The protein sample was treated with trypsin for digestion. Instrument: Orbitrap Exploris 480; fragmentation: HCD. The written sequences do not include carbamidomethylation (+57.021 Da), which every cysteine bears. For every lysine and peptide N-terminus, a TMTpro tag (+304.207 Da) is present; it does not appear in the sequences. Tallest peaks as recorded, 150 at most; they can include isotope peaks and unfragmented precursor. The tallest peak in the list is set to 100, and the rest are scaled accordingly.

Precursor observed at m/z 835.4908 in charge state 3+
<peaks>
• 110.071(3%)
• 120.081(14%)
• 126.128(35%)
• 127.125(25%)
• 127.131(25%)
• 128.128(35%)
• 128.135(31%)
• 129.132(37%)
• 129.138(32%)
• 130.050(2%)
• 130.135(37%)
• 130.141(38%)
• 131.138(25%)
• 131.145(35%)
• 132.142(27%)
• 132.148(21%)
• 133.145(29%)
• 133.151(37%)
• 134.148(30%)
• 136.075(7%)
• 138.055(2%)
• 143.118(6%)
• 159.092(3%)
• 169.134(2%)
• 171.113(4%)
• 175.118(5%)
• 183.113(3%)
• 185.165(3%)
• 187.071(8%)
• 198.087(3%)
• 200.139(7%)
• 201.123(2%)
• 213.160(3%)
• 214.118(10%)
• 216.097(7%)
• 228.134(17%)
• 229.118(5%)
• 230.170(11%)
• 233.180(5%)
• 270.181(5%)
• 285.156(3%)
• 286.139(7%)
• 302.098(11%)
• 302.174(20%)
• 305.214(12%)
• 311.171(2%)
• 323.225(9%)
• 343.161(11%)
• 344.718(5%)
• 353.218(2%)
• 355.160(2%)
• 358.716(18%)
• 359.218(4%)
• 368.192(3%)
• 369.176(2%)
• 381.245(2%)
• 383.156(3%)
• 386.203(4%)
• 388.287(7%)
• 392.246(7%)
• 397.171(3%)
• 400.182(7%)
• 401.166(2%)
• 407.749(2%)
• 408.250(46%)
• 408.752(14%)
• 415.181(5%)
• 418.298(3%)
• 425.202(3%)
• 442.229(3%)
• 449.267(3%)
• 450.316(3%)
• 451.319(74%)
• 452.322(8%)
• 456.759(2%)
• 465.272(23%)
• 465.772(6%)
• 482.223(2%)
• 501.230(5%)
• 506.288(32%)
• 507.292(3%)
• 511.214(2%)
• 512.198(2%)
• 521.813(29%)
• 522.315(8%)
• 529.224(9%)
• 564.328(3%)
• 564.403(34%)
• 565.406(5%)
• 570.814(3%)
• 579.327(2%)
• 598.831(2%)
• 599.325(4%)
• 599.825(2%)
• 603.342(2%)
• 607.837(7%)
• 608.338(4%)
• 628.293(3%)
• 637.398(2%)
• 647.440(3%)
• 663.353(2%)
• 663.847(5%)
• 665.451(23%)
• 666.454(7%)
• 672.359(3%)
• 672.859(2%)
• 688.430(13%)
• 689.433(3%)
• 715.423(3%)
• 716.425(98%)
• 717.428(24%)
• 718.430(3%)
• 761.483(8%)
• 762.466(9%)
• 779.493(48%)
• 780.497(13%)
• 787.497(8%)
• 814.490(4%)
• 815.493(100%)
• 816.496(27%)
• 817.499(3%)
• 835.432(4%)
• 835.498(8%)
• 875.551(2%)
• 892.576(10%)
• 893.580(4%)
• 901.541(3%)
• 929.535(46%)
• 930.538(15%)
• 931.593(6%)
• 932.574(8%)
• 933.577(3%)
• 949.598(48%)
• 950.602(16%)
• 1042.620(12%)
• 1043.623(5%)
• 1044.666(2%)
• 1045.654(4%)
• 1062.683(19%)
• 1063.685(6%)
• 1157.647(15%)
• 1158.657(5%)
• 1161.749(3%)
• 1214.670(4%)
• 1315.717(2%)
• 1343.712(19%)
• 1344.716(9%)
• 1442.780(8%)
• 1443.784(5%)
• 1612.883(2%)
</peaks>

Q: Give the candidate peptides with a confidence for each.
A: SGGPLVNLDGEVIGINTLK
Estimated confidence: 0.99

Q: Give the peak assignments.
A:
* 815.493 = b6
* 716.425 = b5
* 451.319 = y1
* 779.493 = y4
* 949.598 = y6
* 929.535 = b7
* 130.141 = reporter ion
* 133.151 = reporter ion
* 129.132 = reporter ion
* 130.135 = reporter ion
* 131.145 = reporter ion
* 126.128 = reporter ion
* 128.128 = reporter ion
* 564.403 = y2
* 506.288 = b3
* 129.138 = reporter ion
* 128.135 = reporter ion
* 134.148 = reporter ion
* 133.145 = reporter ion
* 132.142 = reporter ion
* 816.496 = b6 13C
* 127.125 = reporter ion
* 131.138 = reporter ion
* 127.131 = reporter ion
* 717.428 = b5 13C
* 665.451 = y3
* 132.148 = reporter ion
* 1062.683 = y7
* 1343.712 = b11
* 228.134 = int. NL
* 950.602 = y6 13C
* 930.538 = b7 13C
* 1157.647 = b9
* 780.497 = y4 13C
* 688.430 = a5
* 305.214 = tag ion
* 1042.620 = b8
* 343.161 = int. NLD
* 302.098 = int. DGE
* 892.576 = y5
* 214.118 = int. VN
* 762.466 = y4-NH3
* 1344.716 = b11 13C
* 932.574 = y6-NH3
* 787.497 = a6
* 452.322 = y1 13C
* 1442.780 = b12
* 761.483 = y4-H2O
* 187.071 = int. GE
* 200.139 = int. NL-CO
* 400.182 = int. NLDG
* 286.139 = int. LDG
* 216.097 = int. NT
* 392.246 = b1
* 666.454 = y3 13C
* 931.593 = y6-H2O
* 143.118 = int. IG-CO
* 1063.685 = y7 13C
* 565.406 = y2 13C
* 229.118 = int. LD
* 1158.657 = b9 13C
* 270.181 = int. VIG
* 1043.623 = b8 13C
* 1443.784 = b12 13C
* 415.181 = int. LDGE
* 171.113 = int. IG
* 1214.670 = b10
* 1045.654 = y7-NH3
* 386.203 = int. GINT
* 893.580 = y5 13C
* 442.229 = int. VNLD
* 198.087 = int. NT-H2O
* 213.160 = int. LV
* 689.433 = a5 13C
* 449.267 = b2
* 507.292 = b3 13C
* 1161.749 = y8
* 817.499 = b6 13C2
* 718.430 = b5 13C2
* 285.156 = int. GIN
* 933.577 = y6-NH3 13C
* 647.440 = y3-H2O
* 901.541 = a7
* 185.165 = int. LV-CO
* 401.166 = int. DGEV
* 1044.666 = y7-H2O
* 381.245 = y4-H2O++
* 875.551 = y5-NH3
* 1612.883 = b14
* 201.123 = int. LD-CO
* 603.342 = b4
* 1315.717 = a11